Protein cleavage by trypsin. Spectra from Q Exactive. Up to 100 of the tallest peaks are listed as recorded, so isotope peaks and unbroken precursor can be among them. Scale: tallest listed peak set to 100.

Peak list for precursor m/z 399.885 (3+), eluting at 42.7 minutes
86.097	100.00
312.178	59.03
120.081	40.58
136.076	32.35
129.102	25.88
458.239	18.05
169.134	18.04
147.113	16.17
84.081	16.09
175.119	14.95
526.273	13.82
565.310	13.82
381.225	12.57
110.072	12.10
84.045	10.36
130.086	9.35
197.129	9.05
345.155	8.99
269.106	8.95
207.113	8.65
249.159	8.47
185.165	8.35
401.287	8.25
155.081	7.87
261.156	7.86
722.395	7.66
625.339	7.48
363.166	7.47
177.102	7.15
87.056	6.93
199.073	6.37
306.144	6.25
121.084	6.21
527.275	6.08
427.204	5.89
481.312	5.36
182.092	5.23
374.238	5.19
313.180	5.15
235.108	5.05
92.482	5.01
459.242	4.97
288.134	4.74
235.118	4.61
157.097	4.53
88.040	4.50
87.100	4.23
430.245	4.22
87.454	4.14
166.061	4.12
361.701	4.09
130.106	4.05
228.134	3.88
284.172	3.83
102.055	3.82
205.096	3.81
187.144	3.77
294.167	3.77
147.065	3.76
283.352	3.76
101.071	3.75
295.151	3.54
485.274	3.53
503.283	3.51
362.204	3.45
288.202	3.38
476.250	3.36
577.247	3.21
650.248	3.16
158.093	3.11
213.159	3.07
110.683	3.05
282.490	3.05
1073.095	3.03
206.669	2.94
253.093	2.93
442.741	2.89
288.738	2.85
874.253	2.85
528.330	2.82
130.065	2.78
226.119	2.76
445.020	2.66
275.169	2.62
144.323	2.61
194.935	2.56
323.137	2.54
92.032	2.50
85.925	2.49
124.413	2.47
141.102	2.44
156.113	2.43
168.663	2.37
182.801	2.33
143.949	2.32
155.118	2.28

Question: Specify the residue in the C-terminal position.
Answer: R (arginine).

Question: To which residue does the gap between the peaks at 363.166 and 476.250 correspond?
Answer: The spacing of 113.084 matches leucine or isoleucine (L/I), whose residue mass is 113.084.

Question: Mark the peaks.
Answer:
* 84.045 = imm. Q-NH3
* 86.097 = imm. L/I
* 87.100 = imm. L/I iso1
* 88.040 = imm. D
* 101.071 = a1
* 110.072 = imm. H
* 136.076 = imm. Y
* 158.093 = y1-NH3
* 169.134 = internal-PV-CO
* 175.119 = y1
* 182.092 = b2-H2O
* 197.129 = internal-PV
* 207.113 = internal-AY-CO
* 235.108 = internal-AY
* 253.093 = internal-DH
* 294.167 = y2-H2O
* 295.151 = y2-NH3
* 312.178 = y2
* 313.180 = y2 iso1
* 345.155 = b3-H2O
* 361.701 = y6(2+)
* 362.204 = y6(2+) iso1
* 363.166 = b3
* 427.204 = y3
* 458.239 = b4-H2O
* 459.242 = b4-H2O iso1
* 476.250 = b4
* 526.273 = y4
* 527.275 = y4 iso1
* 625.339 = y5
* 722.395 = y6

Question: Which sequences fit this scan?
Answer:
* QAYLPVVDHR (99%)
Likely also present: GVKPVTLELGGK/3 at m/z 399.91, with y1 147.113, b2 157.097, y3 261.156, y4 374.238, b5 481.312, y5 503.283